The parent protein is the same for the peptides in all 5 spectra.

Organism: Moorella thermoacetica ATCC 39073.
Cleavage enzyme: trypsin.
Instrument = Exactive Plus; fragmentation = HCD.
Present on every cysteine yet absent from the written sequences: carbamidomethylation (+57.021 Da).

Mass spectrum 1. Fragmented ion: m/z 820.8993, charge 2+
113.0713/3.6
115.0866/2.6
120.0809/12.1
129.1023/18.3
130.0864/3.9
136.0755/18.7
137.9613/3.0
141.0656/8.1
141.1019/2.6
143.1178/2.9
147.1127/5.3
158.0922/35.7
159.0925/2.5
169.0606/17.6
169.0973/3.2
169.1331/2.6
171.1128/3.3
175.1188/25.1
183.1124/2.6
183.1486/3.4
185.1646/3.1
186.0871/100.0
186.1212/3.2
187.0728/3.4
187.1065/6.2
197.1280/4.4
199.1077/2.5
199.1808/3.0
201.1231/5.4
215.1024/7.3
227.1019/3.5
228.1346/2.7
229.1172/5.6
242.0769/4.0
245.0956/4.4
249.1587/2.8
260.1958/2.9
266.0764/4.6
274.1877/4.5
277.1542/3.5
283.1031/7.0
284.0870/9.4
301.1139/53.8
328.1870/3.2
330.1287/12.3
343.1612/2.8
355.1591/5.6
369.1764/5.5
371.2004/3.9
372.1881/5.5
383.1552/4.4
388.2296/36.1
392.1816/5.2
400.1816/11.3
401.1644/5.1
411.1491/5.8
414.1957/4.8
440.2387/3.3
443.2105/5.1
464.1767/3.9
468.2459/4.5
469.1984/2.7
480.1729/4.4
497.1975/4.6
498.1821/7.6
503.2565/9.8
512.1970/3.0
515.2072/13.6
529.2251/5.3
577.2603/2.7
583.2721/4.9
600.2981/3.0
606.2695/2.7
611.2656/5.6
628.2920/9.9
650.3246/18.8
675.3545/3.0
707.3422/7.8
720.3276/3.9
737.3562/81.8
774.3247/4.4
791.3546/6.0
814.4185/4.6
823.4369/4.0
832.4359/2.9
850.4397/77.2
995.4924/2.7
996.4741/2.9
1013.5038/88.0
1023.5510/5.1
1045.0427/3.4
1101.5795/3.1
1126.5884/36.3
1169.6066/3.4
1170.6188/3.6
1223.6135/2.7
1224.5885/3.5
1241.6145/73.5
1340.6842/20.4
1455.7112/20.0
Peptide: NADVDLYISFDNVR (confidence 0.99)
Assigned peaks:
imm F 120.0809
imm Y 136.0755
a2 158.0922
b2-NH3 169.0606
y1 175.1188
IS-H2O internal 183.1124
b2 186.0871
AD internal 187.0728
DV-CO internal 187.1065
IS internal 201.1231
DV internal 215.1024
DL internal 229.1172
LY-CO internal 249.1587
y2 274.1877
LY internal 277.1542
b3-H2O 283.1031
b3-NH3 284.0870
b3 301.1139
VDL internal 328.1870
DVD internal 330.1287
y3-NH3 371.2004
a4 372.1881
b4-NH3 383.1552
y3 388.2296
DLY internal 392.1816
b4 400.1816
ADVD internal 401.1644
DVDL internal 443.2105
SFDN internal 464.1767
b5-H2O 497.1975
b5-NH3 498.1821
y4 503.2565
b5 515.2072
a6 600.2981
b6-NH3 611.2656
b6 628.2920
y5 650.3246
y6-NH3 720.3276
y6 737.3562
b7-NH3 774.3247
b7 791.3546
y7-H2O 832.4359
y7 850.4397
y8-H2O 995.4924
y8-NH3 996.4741
y8 1013.5038
y9 1126.5884
y10-H2O 1223.6135
y10-NH3 1224.5885
y10 1241.6145
y11 1340.6842
y12 1455.7112

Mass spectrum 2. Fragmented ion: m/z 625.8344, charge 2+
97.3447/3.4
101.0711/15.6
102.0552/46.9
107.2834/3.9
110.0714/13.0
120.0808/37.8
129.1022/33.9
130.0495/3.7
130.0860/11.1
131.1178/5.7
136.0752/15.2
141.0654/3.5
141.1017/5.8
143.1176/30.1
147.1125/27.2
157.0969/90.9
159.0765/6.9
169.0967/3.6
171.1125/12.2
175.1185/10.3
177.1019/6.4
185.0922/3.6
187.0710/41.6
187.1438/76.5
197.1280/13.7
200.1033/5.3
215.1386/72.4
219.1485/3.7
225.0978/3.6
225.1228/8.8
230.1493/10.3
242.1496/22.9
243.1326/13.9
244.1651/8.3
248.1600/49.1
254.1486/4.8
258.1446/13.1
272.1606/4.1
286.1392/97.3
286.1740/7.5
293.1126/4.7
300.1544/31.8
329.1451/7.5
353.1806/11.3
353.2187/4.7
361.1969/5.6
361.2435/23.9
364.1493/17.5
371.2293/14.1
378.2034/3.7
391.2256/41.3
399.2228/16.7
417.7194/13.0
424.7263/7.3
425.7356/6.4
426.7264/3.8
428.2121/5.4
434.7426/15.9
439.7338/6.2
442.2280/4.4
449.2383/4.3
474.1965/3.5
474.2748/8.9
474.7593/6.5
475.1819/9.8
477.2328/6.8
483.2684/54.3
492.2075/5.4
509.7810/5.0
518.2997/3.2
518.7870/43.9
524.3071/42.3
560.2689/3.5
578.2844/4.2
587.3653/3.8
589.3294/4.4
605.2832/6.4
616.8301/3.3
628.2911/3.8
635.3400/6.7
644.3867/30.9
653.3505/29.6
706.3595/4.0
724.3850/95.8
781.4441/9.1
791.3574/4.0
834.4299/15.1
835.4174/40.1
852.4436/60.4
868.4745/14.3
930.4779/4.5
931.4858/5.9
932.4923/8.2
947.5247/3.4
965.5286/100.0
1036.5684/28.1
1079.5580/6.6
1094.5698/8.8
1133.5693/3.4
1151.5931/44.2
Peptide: VGELQAEYLTK (confidence 0.99)
Assigned peaks:
imm Q 101.0711
imm E 102.0552
a2 129.1022
y1-NH3 130.0860
imm Y 136.0752
y1 147.1125
b2 157.0969
GE-CO internal 159.0765
GE internal 187.0710
LT-CO internal 187.1438
LT-H2O internal 197.1280
QA internal 200.1033
LT internal 215.1386
EL-H2O internal 225.1228
y2-H2O 230.1493
LQ internal 242.1496
EL internal 243.1326
y2 248.1600
a3 258.1446
b3 286.1392
EY internal 293.1126
GEL internal 300.1544
QAE internal 329.1451
y3 361.2435
AEY internal 364.1493
a4 371.2293
YLT internal 378.2034
b4 399.2228
y7-H2O^2 417.7194
y7^2 426.7264
GELQ internal 428.2121
ELQA internal 442.2280
y8-NH3^2 474.7593
AEYL internal 477.2328
y8^2 483.2684
QAEY internal 492.2075
y4 524.3071
parent-H2O^2 616.8301
y5-H2O 635.3400
y5 653.3505
y6 724.3850
y7-H2O 834.4299
y7-NH3 835.4174
y7 852.4436
y8-H2O 947.5247
y8 965.5286
y9 1094.5698
y10 1151.5931

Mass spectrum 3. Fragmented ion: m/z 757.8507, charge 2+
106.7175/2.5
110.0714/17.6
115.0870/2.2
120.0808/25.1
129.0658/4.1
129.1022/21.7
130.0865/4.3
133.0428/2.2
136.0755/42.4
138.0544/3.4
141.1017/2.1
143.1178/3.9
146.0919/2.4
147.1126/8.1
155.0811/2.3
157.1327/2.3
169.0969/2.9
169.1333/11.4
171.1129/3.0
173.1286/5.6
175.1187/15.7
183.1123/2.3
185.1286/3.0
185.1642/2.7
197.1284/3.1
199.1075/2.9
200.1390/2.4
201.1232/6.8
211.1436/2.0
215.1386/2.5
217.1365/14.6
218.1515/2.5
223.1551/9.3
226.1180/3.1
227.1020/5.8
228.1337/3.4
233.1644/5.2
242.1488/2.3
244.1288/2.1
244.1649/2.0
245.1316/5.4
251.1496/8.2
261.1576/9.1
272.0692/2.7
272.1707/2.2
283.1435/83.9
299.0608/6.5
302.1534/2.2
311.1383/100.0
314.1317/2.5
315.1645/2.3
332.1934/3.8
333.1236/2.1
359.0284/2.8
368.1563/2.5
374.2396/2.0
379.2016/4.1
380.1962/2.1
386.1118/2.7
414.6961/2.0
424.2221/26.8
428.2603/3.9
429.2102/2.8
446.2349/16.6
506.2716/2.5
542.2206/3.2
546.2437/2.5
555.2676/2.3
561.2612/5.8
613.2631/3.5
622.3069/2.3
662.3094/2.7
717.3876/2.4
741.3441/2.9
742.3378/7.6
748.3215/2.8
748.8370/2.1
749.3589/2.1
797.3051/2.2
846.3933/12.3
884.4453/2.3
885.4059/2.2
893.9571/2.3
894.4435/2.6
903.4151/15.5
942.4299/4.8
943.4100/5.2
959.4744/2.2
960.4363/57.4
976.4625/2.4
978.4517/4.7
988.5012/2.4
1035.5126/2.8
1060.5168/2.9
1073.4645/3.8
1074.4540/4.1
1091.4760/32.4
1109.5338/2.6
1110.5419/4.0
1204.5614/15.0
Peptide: YFLMGGSPTDNNAK (confidence 0.99)
Assigned peaks:
imm F 120.0808
y1-H2O 129.1022
y1-NH3 130.0865
imm Y 136.0755
y1 147.1126
PT-CO internal 171.1129
PT internal 199.1075
y2-H2O 200.1390
y2-NH3 201.1232
LM-CO internal 217.1365
y2 218.1515
FL-CO internal 233.1644
LM internal 245.1316
FL internal 261.1576
a2 283.1435
LMG internal 302.1534
b2 311.1383
PTD internal 314.1317
y3-NH3 315.1645
y3 332.1934
MGGS internal 333.1236
y8-H2O^2 414.6961
b3 424.2221
y4-NH3 429.2102
y4 446.2349
PTDNN internal 542.2206
y11^2 546.2437
b4 555.2676
y5 561.2612
y6 662.3094
y7-H2O 741.3441
y7-NH3 742.3378
parent-H2O^2 748.8370
y8 846.3933
y9-H2O 885.4059
y9 903.4151
y10-H2O 942.4299
y10-NH3 943.4100
y10 960.4363
y11-H2O 1073.4645
y11-NH3 1074.4540
y11 1091.4760
y12 1204.5614

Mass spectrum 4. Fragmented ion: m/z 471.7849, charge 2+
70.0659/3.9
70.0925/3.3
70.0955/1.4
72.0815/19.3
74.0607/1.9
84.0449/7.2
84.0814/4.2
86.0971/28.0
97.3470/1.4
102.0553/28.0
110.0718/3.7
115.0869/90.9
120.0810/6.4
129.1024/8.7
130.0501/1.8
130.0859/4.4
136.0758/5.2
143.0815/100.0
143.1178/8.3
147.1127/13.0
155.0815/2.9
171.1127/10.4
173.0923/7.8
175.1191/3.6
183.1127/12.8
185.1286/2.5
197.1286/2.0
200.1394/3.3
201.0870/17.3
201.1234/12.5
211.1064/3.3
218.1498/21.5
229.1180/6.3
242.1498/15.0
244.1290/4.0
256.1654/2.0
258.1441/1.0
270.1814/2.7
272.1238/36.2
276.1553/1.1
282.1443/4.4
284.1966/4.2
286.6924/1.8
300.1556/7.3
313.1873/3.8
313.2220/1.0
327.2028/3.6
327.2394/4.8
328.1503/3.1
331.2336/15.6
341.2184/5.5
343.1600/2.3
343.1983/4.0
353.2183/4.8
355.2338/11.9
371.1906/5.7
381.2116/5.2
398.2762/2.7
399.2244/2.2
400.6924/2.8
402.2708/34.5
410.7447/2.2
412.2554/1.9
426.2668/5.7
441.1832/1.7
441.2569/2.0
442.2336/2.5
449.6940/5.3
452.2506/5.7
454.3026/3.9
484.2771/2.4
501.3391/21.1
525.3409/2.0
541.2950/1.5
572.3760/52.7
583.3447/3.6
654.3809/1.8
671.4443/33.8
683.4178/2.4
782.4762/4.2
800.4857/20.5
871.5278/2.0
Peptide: AAEVAVALAK (confidence 0.99)
Assigned peaks:
imm V 72.0815
imm E-H2O 84.0449
imm K-NH3 84.0814
imm L/I 86.0971
imm E 102.0553
a2 115.0869
y1-H2O 129.1024
y1-NH3 130.0859
b2 143.0815
VA-CO internal 143.1178
y1 147.1127
VA internal 171.1127
AE-CO internal 173.0923
AL internal 185.1286
y2-H2O 200.1394
AE internal 201.0870
y2-NH3 201.1234
EV-H2O internal 211.1064
y2 218.1498
EV internal 229.1180
AVA internal 242.1498
a3 244.1290
ALA internal 256.1654
VAV internal 270.1814
b3 272.1238
AEV-H2O internal 282.1443
VAL internal 284.1966
y6^2 286.6924
AEV internal 300.1556
y3-H2O 313.2220
y3 331.2336
VAVA internal 341.2184
a4 343.1983
AVAL internal 355.2338
b4 371.1906
EVAV internal 399.2244
y4 402.2708
b5 442.2336
y5 501.3391
b6 541.2950
y6 572.3760
y7 671.4443
y8-H2O 782.4762
y8 800.4857
y9 871.5278

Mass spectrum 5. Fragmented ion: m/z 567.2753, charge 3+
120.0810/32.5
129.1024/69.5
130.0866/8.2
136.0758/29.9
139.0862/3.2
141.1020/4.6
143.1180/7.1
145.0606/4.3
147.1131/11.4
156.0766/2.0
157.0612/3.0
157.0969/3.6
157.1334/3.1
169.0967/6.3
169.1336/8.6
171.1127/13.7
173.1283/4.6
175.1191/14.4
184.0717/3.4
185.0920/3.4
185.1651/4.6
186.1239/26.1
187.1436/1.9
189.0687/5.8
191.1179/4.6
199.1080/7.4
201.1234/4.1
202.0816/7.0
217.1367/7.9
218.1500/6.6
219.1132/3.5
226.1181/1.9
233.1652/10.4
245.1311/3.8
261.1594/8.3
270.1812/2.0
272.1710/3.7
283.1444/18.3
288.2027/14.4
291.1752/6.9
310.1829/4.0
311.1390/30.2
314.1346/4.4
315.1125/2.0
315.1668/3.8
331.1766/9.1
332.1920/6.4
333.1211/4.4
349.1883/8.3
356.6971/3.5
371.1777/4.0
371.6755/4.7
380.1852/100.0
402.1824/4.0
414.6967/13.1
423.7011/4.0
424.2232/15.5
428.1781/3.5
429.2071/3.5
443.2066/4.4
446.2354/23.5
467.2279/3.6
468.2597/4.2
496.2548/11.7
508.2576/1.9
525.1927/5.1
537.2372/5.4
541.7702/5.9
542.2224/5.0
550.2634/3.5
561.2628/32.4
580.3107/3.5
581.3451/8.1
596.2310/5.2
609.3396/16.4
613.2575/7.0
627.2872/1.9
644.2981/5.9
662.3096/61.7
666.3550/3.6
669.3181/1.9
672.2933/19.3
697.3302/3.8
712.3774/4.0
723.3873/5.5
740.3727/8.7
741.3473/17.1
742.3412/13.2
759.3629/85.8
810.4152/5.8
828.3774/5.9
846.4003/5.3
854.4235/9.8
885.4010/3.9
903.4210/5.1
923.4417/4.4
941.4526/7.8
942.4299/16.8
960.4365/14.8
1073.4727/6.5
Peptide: GKYFLMGGSPTDNNAK (confidence 0.99)
Assigned peaks:
imm F 120.0810
y1-H2O 129.1024
y1-NH3 130.0866
imm Y 136.0758
GS internal 145.0606
y1 147.1131
SP-CO internal 157.0969
b2-NH3 169.0967
PT-CO internal 171.1127
GGS-H2O internal 184.0717
SP internal 185.0920
b2 186.1239
MG internal 189.0687
PT internal 199.1080
y2-NH3 201.1234
GGS internal 202.0816
LM-CO internal 217.1367
y2 218.1500
FL-CO internal 233.1652
LM internal 245.1311
FL internal 261.1594
YF-CO internal 283.1444
YF internal 311.1390
PTD internal 314.1346
y3-NH3 315.1668
b3-H2O 331.1766
y3 332.1920
MGGS internal 333.1211
b3 349.1883
y7-H2O^2 371.1777
y7-NH3^2 371.6755
y7^2 380.1852
y8-H2O^2 414.6967
y8^2 423.7011
YFL internal 424.2232
PTDN internal 428.1781
y4-NH3 429.2071
y9-H2O^2 443.2066
y4 446.2354
a4 468.2597
b4 496.2548
y11-H2O^2 537.2372
PTDNN internal 542.2224
y5 561.2628
a5 581.3451
b5 609.3396
PTDNNA internal 613.2575
y6-H2O 644.2981
y6 662.3096
b6 740.3727
y7-H2O 741.3473
y7-NH3 742.3412
y7 759.3629
y8-H2O 828.3774
y8 846.4003
b8 854.4235
y9-H2O 885.4010
y9 903.4210
b9-H2O 923.4417
b9 941.4526
y10-H2O 942.4299
y10 960.4365
y11-H2O 1073.4727

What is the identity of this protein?
D-xylose-binding periplasmic protein (Moth_2022, Q2RGX1).

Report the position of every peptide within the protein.
NADVDLYISFDNVR (141-154), VGELQAEYLTK (155-165), GKYFLMGGSPTDNNAK (170-185), YFLMGGSPTDNNAK (172-185), AAEVAVALAK (297-306).

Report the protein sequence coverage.
They cover 51 of 381 residues (13%).